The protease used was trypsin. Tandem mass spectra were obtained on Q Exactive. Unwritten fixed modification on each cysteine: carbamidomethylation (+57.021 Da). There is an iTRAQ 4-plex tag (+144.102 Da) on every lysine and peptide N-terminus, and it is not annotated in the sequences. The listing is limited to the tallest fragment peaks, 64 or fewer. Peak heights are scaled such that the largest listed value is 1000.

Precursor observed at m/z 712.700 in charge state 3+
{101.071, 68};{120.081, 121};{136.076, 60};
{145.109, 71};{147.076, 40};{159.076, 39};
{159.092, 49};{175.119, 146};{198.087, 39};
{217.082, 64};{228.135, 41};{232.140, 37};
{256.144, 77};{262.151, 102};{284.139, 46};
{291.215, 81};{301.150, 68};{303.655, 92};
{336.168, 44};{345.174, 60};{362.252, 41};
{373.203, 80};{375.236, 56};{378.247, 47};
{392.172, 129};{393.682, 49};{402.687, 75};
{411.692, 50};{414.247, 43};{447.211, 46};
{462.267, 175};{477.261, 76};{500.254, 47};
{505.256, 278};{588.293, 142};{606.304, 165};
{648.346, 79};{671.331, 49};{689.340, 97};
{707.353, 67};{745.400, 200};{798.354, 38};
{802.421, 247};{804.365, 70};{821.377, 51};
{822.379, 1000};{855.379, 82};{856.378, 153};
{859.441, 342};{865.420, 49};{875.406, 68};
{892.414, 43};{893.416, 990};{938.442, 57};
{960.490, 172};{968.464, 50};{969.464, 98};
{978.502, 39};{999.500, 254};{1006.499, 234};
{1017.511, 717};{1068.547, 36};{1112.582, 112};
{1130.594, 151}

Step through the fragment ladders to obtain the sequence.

Taking the precursor at m/z 712.700 with its charge of 3+, we get a neutral mass of 2135.078 Da.

The y series is read from the C-terminus and starts from water plus a proton (19.018):
y1 175.119: +156.101 = R
y2 262.151: +87.032 = S
y3 375.236: +113.085 = L/I
y4 462.267: +87.031 = S
y5 648.346: +186.079 = W
y6 745.400: +97.054 = P
y7 802.421: +57.021 = G
y8 859.441: +57.020 = G
y9 960.490: +101.049 = T
y10 1017.511: +57.021 = G
y11 1130.594: +113.083 = L/I
Final y -> MH+: 1005.49 = residues not identified by this step

The b ladder begins at 1.007 (a proton) and is read from the N-terminus:
b1 232.140: +231.133 = S with the terminal +144.10
b2 392.172: +160.032 = C(+57.02)
b3 505.256: +113.084 = L/I
b4 606.304: +101.048 = T
b5 707.353: +101.049 = T
b6 822.379: +115.026 = D
b7 893.416: +71.037 = A
b8 1006.499: +113.083 = L/I

Record: peptide SCLTTDALLGTGGPWSISR, matched; mass 2135.080 Da, calculated. The masses do not tell L from I, so that choice is not read from the ladders.

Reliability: 0.99
Fragment annotation: tag ion = 145.109 | internal GT = 159.076 | W immonium = 159.092 | y1 = 175.119 | internal TD = 217.082 | b1 = 232.140 | internal PW-28 = 256.144 | y2 = 262.151 | internal PW = 284.139 | y6^2+ = 373.203 | y3 = 375.236 | b2 = 392.172 | y4 = 462.267 | a3 = 477.261 | y10-18^2+ = 500.254 | b3 = 505.256 | b4-18 = 588.293 | b4 = 606.304 | y5 = 648.346 | b5-18 = 689.340 | b5 = 707.353 | y6 = 745.400 | y7 = 802.421 | b6-18 = 804.365 | b6 = 822.379 | y8 = 859.441 | a7 = 865.420 | b7-18 = 875.406 | b7 = 893.416 | y9 = 960.490 | a8 = 978.502 | y10-18 = 999.500 | b8 = 1006.499 | y10 = 1017.511 | prec^2+ = 1068.547 | y11-18 = 1112.582 | y11 = 1130.594